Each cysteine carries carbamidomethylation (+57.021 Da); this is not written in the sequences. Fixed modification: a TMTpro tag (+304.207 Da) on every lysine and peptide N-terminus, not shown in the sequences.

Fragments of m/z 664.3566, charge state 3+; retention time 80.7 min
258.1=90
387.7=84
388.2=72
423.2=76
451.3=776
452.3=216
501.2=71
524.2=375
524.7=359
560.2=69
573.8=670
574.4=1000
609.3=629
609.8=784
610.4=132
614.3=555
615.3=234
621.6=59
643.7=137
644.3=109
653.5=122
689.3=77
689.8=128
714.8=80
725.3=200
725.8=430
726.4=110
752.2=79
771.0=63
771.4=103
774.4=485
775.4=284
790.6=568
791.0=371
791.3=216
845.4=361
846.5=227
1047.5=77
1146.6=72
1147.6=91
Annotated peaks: y1 = 451.3 | y2 = 614.3 | y3 = 774.4 | y3++ = 387.7 | y4 = 845.4 | y4++ = 423.2 | y6++ = 501.2 | b7 = 1047.5 | b7++ = 524.2 | b8 = 1146.6 | b8++ = 573.8 | b9++ = 609.3 | b10++ = 689.8 | b11++ = 771.0 | y1 isotope = 452.3 | y2 isotope = 615.3 | y3 isotope = 775.4 | y4 isotope = 846.5
Proposed sequence: DAWLAEGVACYK
Posterior probability: 99%
Mods: only the fixed ones
Formula: C78[13C]14H141N17[15N]4O25S
Mass error: +0.0 ppm
Explained intensity: 51%
Backbone bonds with an ion: 6 of 11
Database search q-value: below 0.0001
Protein match: NAD-specific glutamate dehydrogenase, large form (KY5_3163c, A0A291Q8Z4)
Observed mass: 1990.048 Da
Order not shown by the fragments: D1-E6

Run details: Organism: Streptomyces formicae. The sample: material: whole-cell biomass; medium: SFM agar; time: 5 days growth. Digestion: trypsin. Precursors were fragmented using CID; instrument: Orbitrap Eclipse. MS2 resolution: low (0.5 m/z tolerance).